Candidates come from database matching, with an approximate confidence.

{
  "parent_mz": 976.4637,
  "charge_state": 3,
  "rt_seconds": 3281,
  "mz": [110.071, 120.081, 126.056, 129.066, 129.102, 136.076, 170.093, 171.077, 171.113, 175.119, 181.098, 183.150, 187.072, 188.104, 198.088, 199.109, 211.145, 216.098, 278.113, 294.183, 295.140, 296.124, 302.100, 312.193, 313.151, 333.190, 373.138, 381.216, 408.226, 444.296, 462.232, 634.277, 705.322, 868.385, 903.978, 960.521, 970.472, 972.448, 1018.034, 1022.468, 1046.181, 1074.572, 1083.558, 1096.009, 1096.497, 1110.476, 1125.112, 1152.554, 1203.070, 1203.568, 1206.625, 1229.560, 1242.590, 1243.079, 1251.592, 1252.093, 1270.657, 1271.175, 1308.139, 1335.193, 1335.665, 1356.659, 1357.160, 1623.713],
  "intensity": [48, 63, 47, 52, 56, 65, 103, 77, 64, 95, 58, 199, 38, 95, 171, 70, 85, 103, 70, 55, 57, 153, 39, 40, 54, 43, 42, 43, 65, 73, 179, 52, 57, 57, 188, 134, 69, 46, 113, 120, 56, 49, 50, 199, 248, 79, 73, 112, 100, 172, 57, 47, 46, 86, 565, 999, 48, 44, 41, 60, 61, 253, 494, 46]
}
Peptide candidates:
- QSPLPTLFTYRPTWEGGQYAGDEASR (0.90)
PTMs: none
Theoretical neutral mass: 2926.3886 Da
Precursor mass error: -6.6 ppm
Matched intensity: 75%
Order taken from the database: Q1-S2, T9-R11, P12-E15, G16-Q18, G21-D22, A24-S25
Peaks accounted for: {"y22^2+ M+1": 1252.093, "y22^2+": 1251.592, "y24^2+ M+1": 1357.160, "y24^2+": 1356.659, "internal PL-CO": 183.150, "y19^2+": 1096.009, "y4": 462.232, "y21^2+ M+1": 1203.568, "b2-H2O": 198.088, "b3-NH3": 296.124, "y18^2+": 1022.468, "y20^2+": 1152.554, "b2": 216.098, "y21^2+": 1203.070, "a2": 188.104, "y1": 175.119, "y22-NH3^2+": 1243.079, "internal PL": 211.145, "y11": 1110.476, "internal PT": 199.109, "precursor-H2O^3+": 970.472, "Y immonium": 136.076, "b4-H2O": 408.226, "internal PT-CO": 171.113, "F immonium": 120.081, "internal PT-H2O": 181.098, "y8": 868.385, "y7": 705.322, "b3-H2O": 295.140, "internal LPT-H2O": 294.183, "b3": 313.151, "internal AG": 129.066, "y6": 634.277, "y22-H2O^2+": 1242.590, "y15": 1623.713, "y3": 333.190, "internal AGDE": 373.138, "y23^2+": 1308.139, "internal LPT": 312.193, "internal GDE": 302.100, "internal EG": 187.072}

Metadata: Proteins were proteolysed with trypsin. The fragmentation method was HCD.